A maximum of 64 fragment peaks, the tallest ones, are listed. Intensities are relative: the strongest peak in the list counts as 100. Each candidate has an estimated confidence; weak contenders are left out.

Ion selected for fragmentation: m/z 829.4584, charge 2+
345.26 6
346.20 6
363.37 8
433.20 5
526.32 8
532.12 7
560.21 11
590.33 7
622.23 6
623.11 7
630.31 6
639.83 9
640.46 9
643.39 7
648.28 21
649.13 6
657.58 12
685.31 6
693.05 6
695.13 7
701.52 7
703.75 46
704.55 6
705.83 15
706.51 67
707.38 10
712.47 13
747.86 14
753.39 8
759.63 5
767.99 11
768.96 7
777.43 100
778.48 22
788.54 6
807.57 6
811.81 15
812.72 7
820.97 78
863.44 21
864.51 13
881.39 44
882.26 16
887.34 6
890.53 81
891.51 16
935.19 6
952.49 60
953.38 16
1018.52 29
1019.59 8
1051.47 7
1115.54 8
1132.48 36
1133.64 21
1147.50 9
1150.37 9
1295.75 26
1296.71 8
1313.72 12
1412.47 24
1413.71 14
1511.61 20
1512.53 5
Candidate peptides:
#1 YAQYNKIAPTYVVK 99%
Modified residues: none; Chemical formula: C79H120N18O21; Calculated monoisotopic mass: 1656.8875 Da; Precursor error: +8.9 ppm; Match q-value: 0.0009; Protein: Iron chelatin ABC transporter, substrate binding protein (fhuD, F9USL7); Species: Lactiplantibacillus plantarum; Observed mass: 1656.902 Da
Fragment annotation:
345.26 6 unknown
346.20 6 b3-NH3
363.37 8 b3
433.20 5 unknown
526.32 8 b4
532.12 7 unknown
560.21 11 unknown
590.33 7 unknown
622.23 6 b5-H2O
623.11 7 b5-NH3
630.31 6 unknown
639.83 9 unknown
640.46 9 b5
643.39 7 unknown
648.28 21 y11++ or b11-H2O++
649.13 6 unknown
657.58 12 b11++
685.31 6 unknown
693.05 6 unknown
695.13 7 unknown
701.52 7 unknown
703.75 46 unknown
704.55 6 unknown
705.83 15 unknown
706.51 67 y6
707.38 10 y6 iso1
712.47 13 y12++
747.86 14 unknown
753.39 8 unknown
759.63 5 unknown
767.99 11 unknown
768.96 7 unknown
777.43 100 y7
778.48 22 y7 iso1
788.54 6 unknown
807.57 6 unknown
811.81 15 unknown
812.72 7 unknown
820.97 78 unknown
863.44 21 b7-H2O
864.51 13 b7-H2O iso1
881.39 44 b7
882.26 16 b7 iso1
887.34 6 unknown
890.53 81 y8
891.51 16 y8 iso1
935.19 6 unknown
952.49 60 b8
953.38 16 b8 iso1
1018.52 29 y9
1019.59 8 y9 iso1
1051.47 7 unknown
1115.54 8 y10-NH3
1132.48 36 y10
1133.64 21 y10 iso1
1147.50 9 unknown
1150.37 9 b10
1295.75 26 y11
1296.71 8 y11 iso1
1313.72 12 b11
1412.47 24 b12
1413.71 14 unknown
1511.61 20 b13
1512.53 5 b13 iso1

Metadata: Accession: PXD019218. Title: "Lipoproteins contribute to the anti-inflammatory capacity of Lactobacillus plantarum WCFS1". The sample was prepared from Lactiplantibacillus plantarum WCFS1. Conditions of this sample: strain: WCFS1; material: culture supernatant proteins; medium: chemically defined medium; extract: TCA precipitation, SDS-PAGE gel slices; genotype: lgt deletion mutant; fraction: gel slice 5. Protease: trypsin. The instrument in this experiment was LTQ Orbitrap; ions were fragmented by CID. Fragments were measured at unit resolution, so match them within 0.5 m/z.